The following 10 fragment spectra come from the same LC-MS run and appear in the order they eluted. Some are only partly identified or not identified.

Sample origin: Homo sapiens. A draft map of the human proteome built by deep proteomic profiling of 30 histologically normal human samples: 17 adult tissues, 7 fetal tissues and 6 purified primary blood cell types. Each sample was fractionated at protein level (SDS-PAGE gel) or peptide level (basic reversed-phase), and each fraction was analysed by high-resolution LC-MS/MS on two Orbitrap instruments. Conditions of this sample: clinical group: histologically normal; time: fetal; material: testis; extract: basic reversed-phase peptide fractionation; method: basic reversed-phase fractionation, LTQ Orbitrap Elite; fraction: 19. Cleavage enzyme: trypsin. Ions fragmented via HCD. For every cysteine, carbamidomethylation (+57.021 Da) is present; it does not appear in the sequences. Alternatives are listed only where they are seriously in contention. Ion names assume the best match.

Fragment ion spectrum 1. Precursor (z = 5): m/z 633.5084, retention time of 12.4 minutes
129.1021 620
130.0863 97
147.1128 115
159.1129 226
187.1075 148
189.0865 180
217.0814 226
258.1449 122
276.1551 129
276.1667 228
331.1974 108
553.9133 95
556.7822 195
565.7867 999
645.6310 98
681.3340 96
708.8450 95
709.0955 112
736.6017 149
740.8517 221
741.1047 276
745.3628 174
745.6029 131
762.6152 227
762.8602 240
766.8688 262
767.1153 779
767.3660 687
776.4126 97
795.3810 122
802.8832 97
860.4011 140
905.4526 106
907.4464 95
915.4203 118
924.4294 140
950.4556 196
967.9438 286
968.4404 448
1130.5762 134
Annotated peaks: 147.1128 is y1 +K, 276.1551 is y2 +E, 331.1974 is y5(2+) +KKE, 776.4126 is y6 +D, 905.4526 is y7 +E, 1130.5762 is y9 +PQ, 565.7867 is y9(2+), 187.1075 is b2 +VS, 129.1021 is y1-H2O, 130.0863 is y1-NH3, 258.1449 is y2-H2O, 556.7822 is y9-H2O(2+), 915.4203 is y15-NH3(2+), 159.1129 is a2
First choice: VSEEETKKEEKEEKSQDPQEDKKEEK 0.90
Molecular formula: C130H215N35O56
From protein: Protein NOXP20 (FAM114A1, Q8IWE2)

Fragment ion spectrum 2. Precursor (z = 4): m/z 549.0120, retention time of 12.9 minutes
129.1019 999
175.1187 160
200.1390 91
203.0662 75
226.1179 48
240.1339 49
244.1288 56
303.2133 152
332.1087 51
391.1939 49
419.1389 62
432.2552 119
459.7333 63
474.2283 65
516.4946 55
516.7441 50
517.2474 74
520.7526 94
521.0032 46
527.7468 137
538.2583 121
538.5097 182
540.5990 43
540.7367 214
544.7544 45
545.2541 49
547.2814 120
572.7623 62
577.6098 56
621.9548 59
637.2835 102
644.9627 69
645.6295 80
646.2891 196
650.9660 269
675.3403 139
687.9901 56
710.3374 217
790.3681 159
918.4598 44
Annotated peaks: 175.1187 is y1 +R, 303.2133 is y2 +K, 432.2552 is y3 +E, 547.2814 is y4 +D, 675.3403 is y5 +Q, 790.3681 is y6 +D, 918.4598 is y7 +K, 459.7333 is y7(2+), 517.2474 is y8(2+) +D, 646.2891 is y10(2+) +EE, 710.3374 is y11(2+) +K, 540.5990 is y13(3+) +SI, 621.9548 is y15(3+) +DE, 650.9660 is y16(3+) +S, 572.7623 is y9-H2O(2+), 637.2835 is y10-H2O(2+), 226.1179 is b2-NH3, 544.7544 is p-NH3(4+), 203.0662 is int SD, 244.1288 is int DK, 332.1087 is int SDE, 419.1389 is int SDES
First choice: [+43.0058]-AKSDESIKEEDKDQDEKR 0.99
Molecular formula: C87H145N27O39
From protein: DNA (cytosine-5)-methyltransferase 1 (DNMT1, P26358)

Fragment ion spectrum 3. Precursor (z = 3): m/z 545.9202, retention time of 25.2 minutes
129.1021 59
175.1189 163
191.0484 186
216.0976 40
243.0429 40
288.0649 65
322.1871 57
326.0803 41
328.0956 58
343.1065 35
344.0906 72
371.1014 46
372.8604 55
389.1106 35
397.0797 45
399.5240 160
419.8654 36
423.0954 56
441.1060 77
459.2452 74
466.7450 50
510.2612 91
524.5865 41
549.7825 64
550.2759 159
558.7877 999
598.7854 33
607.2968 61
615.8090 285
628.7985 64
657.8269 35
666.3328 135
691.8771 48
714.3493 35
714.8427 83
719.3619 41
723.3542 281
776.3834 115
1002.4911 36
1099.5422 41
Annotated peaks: 175.1189 is y1 +R, 322.1871 is y2 +F, 459.2452 is y3 +H, 719.3619 is y5 +PY, 776.3834 is y6 +G, 466.7450 is y7(2+) +R, 510.2612 is y8(2+) +S, 558.7877 is y9(2+) +P, 615.8090 is y10(2+) +N, 666.3328 is y11(2+) +T, 723.3542 is y12(2+) +N, 191.0484 is b1 +[+43.0058]-M[+15.9949], 1002.4911 is y8-NH3, 1099.5422 is y9-NH3, 549.7825 is y9-H2O(2+), 550.2759 is y9-NH3(2+), 607.2968 is y10-NH3(2+), 714.3493 is y12-H2O(2+), 714.8427 is y12-NH3(2+), 288.0649 is b2-NH3, 389.1106 is b3-NH3, 524.5865 is p-CH4SO(3+), 216.0976 is int NT
First choice: [+43.0058]-M[+15.9949]NTNPSRGPYHFR 0.99
Molecular formula: C69H102N24O21S
From protein: Large ribosomal subunit protein uL13 (RPL13A, P40429)

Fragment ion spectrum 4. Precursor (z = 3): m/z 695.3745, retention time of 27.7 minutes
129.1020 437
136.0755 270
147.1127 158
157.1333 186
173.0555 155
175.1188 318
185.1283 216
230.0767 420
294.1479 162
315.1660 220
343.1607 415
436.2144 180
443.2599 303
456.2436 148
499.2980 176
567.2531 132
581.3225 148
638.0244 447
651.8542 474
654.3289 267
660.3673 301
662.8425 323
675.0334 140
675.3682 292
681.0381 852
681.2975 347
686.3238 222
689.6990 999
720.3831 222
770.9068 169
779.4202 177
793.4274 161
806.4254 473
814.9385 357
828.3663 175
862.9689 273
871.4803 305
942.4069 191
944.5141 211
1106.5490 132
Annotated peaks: 175.1188 is y1 +R, 499.2980 is y5, 660.3673 is y12(2+), 779.4202 is y14(2+) +TH, 814.9385 is y15(2+) +A, 871.4803 is y16(2+) +L, 581.3225 is y16(3+), 638.0244 is y18(3+) +GL, 173.0555 is b1 +[+43.0058]-E, 230.0767 is b2 +G, 343.1607 is b3 +L, 456.2436 is b4 +L, 651.8542 is y12-NH3(2+), 720.3831 is y13-NH3(2+), 770.9068 is y14-NH3(2+), 806.4254 is y15-NH3(2+), 862.9689 is y16-NH3(2+), 315.1660 is a3, 689.6990 is p-NH3(3+), 157.1333 is int LA-CO, 185.1283 is int LA
First choice: [+43.0058]-EGLLATHPRPGQERPGVAR 0.90
Molecular formula: C88H146N32O27
From protein: Microtubule-associated protein 1S (MAP1S, Q66K74)

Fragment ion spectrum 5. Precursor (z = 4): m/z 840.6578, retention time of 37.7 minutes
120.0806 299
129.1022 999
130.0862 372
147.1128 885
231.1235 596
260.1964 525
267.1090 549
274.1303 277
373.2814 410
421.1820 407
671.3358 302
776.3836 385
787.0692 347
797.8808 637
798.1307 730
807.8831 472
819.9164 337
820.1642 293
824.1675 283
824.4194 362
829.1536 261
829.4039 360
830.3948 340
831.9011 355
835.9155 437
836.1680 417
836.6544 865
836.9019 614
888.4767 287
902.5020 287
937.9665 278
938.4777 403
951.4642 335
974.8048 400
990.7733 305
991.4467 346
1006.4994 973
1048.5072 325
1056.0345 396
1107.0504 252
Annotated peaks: 147.1128 is y1 +K, 260.1964 is y2 +I, 373.2814 is y3 +L, 888.4767 is y8, 1048.5072 is y9 +C, 937.9665 is y16(2+), 1006.4994 is y17(2+) +H, 671.3358 is y17(3+), 1056.0345 is y18(2+) +V, 787.0692 is y20(3+) +FT, 974.8048 is y25(3+), 797.8808 is y27(4+) +HE, 129.1022 is y1-H2O, 130.0862 is y1-NH3, 421.1820 is b3-NH3, 267.1090 is int HE, 120.0806 is imm(F), 798.1307 is y27(4+) M+1
First choice: [+43.0058]-KHEAFETDFTVHKDRVNDVCTNGQDLIK 0.90
Molecular formula: C143H223N43O49S
From protein: Spectrin alpha chain, non-erythrocytic 1 (SPTAN1, Q13813)

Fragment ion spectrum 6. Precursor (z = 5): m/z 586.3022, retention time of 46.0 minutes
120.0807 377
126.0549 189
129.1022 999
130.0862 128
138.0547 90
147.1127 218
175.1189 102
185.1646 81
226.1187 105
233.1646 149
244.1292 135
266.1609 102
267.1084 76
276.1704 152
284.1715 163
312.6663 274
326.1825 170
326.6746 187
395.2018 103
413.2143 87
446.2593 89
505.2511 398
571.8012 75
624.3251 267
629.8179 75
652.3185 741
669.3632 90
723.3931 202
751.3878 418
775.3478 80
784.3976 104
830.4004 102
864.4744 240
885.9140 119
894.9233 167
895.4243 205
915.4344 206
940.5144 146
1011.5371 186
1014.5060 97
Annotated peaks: 147.1127 is y1 +K, 284.1715 is y2 +H, 413.2143 is y3 +E, 669.3632 is y5 +QK, 784.3976 is y6 +D, 915.4344 is y7 +M, 1014.5060 is y8 +V, 571.8012 is y9(2+) +K, 830.4004 is y14(2+), 894.9233 is y15(2+) +E, 505.2511 is b5, 652.3185 is b6 +F, 751.3878 is b7 +V, 864.4744 is b8 +L, 1011.5371 is b9 +F, 129.1022 is y1-H2O, 130.0862 is y1-NH3, 266.1609 is y2-H2O, 395.2018 is y3-H2O, 326.1825 is y5-H2O(2+), 326.6746 is y5-NH3(2+), 885.9140 is y15-H2O(2+), 624.3251 is a6, 723.3931 is a7, 244.1292 is int DK, 267.1084 is int EH, 276.1704 is int FK, 120.0807 is imm(F), 895.4243 is y15(2+) M+1
First choice: SRGFGFVLFKESESVDKVMDQKEHK 0.99
Molecular formula: C130H203N35O40S
From protein: Heterogeneous nuclear ribonucleoprotein D0 (HNRNPD, Q14103)

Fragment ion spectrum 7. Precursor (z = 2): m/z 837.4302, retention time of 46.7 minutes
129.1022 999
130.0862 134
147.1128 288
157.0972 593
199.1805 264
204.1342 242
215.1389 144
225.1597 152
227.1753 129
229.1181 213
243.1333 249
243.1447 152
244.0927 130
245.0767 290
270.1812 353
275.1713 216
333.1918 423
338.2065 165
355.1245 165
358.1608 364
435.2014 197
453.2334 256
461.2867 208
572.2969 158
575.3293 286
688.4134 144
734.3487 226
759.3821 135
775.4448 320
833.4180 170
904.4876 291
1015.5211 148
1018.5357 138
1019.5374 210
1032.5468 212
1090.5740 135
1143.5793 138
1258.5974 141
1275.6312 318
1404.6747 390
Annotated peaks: 147.1128 is y1 +K, 333.1918 is y2 +W, 461.2867 is y3 +K, 575.3293 is y4 +N, 688.4134 is y5 +L, 775.4448 is y6 +S, 904.4876 is y7 +E, 1032.5468 is y8 +Q, 1275.6312 is y10 +DQ, 1404.6747 is y11 +E, 759.3821 is y12(2+) +I, 157.0972 is b1 +[+43.0058]-I, 270.1812 is b2 +I, 130.0862 is y1-NH3, 1015.5211 is y8-NH3, 1143.5793 is y9-NH3, 572.2969 is y9-NH3(2+), 1258.5974 is y10-NH3, 129.1022 is a1, 215.1389 is int IE-CO, 243.1333 is int IE, 243.1447 is int NK, 244.0927 is int DQ, 245.0767 is int ED, 358.1608 is int IED
First choice: [+43.0058]-IIEDQQESLNKWK 0.99
Molecular formula: C73H116N20O25
From protein: Lupus La protein (SSB, P05455)

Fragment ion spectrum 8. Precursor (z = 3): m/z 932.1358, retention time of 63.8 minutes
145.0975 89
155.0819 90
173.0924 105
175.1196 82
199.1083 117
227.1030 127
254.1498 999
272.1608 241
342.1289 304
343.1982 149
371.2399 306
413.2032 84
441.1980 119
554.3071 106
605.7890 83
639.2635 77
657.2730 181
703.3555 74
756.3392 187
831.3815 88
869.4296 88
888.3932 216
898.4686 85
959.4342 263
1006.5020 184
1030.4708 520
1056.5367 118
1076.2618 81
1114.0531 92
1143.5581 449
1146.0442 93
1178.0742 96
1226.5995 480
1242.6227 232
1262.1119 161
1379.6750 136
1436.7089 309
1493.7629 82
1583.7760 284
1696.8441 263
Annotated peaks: 175.1196 is y1 +R, 371.2399 is y3 +PV, 831.3815 is y7, 888.3932 is y8 +G, 959.4342 is y9 +A, 1030.4708 is y10 +A, 1143.5581 is y11 +L, 1242.6227 is y12 +V, 1379.6750 is y13 +H, 1436.7089 is y14 +G, 1583.7760 is y15 +F, 1696.8441 is y16 +I, 898.4686 is y17(2+) +V, 1006.5020 is y19(2+) +SE, 1178.0742 is y22(2+) +EDV, 1226.5995 is y23(2+) +P, 1262.1119 is y24(2+) +A, 173.0924 is b2 +AT, 272.1608 is b3 +V, 343.1982 is b4 +A, 155.0819 is b2-H2O, 254.1498 is b3-H2O, 1146.0442 is b23-H2O(2+), 145.0975 is a2, 199.1083 is int PE-CO, 227.1030 is int PE, 342.1289 is int PED, 441.1980 is int PEDV, 657.2730 is int PEDVSE
First choice: ATVAPEDVSEVIFGHVLAAGCGQN[+0.9840]PVR 0.60 or ATVAPEDVSEVIFGHVLAAGCGQ[+0.9840]NPVR 0.40
The fragments leave the site open.
From protein: Acetyl-CoA acetyltransferase, cytosolic (ACAT2, Q9BWD1)

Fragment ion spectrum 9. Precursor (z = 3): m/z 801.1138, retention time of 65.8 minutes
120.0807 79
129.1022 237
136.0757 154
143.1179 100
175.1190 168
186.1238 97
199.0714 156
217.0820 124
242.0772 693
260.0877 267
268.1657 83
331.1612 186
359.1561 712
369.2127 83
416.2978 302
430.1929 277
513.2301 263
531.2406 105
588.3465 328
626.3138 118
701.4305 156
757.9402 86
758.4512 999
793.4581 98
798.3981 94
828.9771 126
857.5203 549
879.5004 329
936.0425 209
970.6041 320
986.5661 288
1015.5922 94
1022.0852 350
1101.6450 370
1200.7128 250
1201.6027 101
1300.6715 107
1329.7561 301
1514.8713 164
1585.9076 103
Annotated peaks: 175.1190 is y1 +R, 416.2978 is y3 +KI, 588.3465 is y5 +GD, 701.4305 is y6 +I, 758.4512 is y7 +G, 857.5203 is y8 +V, 970.6041 is y9 +L, 1101.6450 is y10 +M, 1200.7128 is y11 +V, 1329.7561 is y12 +E, 1514.8713 is y14 +GK, 757.9402 is y14(2+), 1585.9076 is y15 +A, 793.4581 is y15(2+), 828.9771 is y16(2+) +A, 879.5004 is y17(2+) +T, 936.0425 is y18(2+) +L, 986.5661 is y19(2+) +T, 1022.0852 is y20(2+) +A, 260.0877 is b2 +[+43.0058]-SE, 359.1561 is b3 +V, 430.1929 is b4 +A, 531.2406 is b5 +T, 1201.6027 is b12, 1300.6715 is b13 +V, 242.0772 is b2-H2O, 513.2301 is b5-H2O, 626.3138 is b6-H2O, 798.3981 is b8-H2O, 331.1612 is a3, 186.1238 is int GK
First choice: [+43.0058]-SEVATLTAAGKEVMLVGIGDKIR 0.99
Molecular formula: C103H181N29O34S
From protein: ATP synthase F(1) complex subunit gamma, mitochondrial (ATP5F1C, P36542)

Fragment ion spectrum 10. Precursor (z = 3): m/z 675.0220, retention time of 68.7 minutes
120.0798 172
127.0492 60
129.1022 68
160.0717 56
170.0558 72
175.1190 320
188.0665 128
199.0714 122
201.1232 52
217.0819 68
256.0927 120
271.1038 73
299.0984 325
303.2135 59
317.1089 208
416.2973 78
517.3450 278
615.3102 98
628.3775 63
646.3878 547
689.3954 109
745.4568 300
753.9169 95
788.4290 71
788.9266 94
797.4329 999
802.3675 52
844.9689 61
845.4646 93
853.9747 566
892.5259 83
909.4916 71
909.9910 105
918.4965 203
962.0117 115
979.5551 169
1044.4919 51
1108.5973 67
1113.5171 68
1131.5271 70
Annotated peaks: 175.1190 is y1 +R, 303.2135 is y2 +K, 416.2973 is y3 +L, 517.3450 is y4 +T, 646.3878 is y5 +E, 745.4568 is y6 +V, 892.5259 is y7 +F, 979.5551 is y8 +S, 1108.5973 is y9 +E, 689.3954 is y11(2+) +RI, 753.9169 is y12(2+) +E, 797.4329 is y13(2+) +S, 853.9747 is y14(2+) +L, 918.4965 is y15(2+) +E, 962.0117 is y16(2+) +S, 188.0665 is b2 +[+43.0058]-GS, 317.1089 is b3 +E, 802.3675 is b7, 1044.4919 is b9 +IE, 1131.5271 is b10 +S, 628.3775 is y5-H2O, 788.4290 is y13-H2O(2+), 788.9266 is y13-NH3(2+), 844.9689 is y14-H2O(2+), 845.4646 is y14-NH3(2+), 909.4916 is y15-H2O(2+), 909.9910 is y15-NH3(2+), 170.0558 is b2-H2O, 299.0984 is b3-H2O, 1113.5171 is b10-H2O, 160.0717 is a2, 199.0714 is int SE-H2O, 201.1232 is int LS, 217.0819 is int SE, 120.0798 is imm(F)
First choice: [+43.0058]-GSELSERIESFVETLKR 0.99
Molecular formula: C86H143N25O31
From protein: Translation initiation factor eIF2B subunit beta (EIF2B2, P49770)